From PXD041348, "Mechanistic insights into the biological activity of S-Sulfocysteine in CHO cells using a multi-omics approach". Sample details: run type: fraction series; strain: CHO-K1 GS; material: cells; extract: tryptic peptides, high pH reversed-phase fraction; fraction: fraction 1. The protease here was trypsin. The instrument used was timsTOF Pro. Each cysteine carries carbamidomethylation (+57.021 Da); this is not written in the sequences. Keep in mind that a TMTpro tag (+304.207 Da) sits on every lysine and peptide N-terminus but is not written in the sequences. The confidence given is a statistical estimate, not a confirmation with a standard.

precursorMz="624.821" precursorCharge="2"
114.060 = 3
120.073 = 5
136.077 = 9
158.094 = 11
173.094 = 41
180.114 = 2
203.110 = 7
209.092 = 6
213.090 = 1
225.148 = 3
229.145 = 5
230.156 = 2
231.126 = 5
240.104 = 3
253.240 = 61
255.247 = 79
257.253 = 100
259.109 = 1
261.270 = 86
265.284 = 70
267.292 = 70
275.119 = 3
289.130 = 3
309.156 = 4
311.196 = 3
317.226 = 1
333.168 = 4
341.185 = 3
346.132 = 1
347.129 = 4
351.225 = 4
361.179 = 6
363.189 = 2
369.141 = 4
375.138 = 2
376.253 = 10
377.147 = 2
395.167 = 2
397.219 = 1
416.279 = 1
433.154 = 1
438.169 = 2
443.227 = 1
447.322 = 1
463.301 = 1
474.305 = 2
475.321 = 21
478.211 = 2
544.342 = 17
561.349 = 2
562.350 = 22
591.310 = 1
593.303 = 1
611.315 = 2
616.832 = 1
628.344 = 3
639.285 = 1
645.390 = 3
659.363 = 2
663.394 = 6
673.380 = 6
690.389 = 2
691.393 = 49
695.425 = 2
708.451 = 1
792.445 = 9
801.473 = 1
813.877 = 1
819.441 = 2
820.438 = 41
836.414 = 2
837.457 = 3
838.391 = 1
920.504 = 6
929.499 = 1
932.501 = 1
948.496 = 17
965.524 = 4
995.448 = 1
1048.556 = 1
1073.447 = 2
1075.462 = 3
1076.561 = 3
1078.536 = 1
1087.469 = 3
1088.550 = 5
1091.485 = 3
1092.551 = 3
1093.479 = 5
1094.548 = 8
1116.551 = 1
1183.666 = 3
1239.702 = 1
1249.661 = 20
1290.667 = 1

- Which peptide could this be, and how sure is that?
  AVSEEQQPG (99%)

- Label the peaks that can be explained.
  173.094: y2, 376.253: b1, 447.322: a2, 475.321: b2, 544.342: b3-H2O, 562.350: b3, 673.380: b4-H2O, 691.393: b4, 792.445: a5, 820.438: b5, 920.504: a6, 948.496: b6, 1048.556: a7, 1076.561: b7

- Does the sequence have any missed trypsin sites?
  Zero.

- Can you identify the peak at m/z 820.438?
  Peak m/z 820.438 -> b5: the first 5 residues (AVSEE), charge 1+.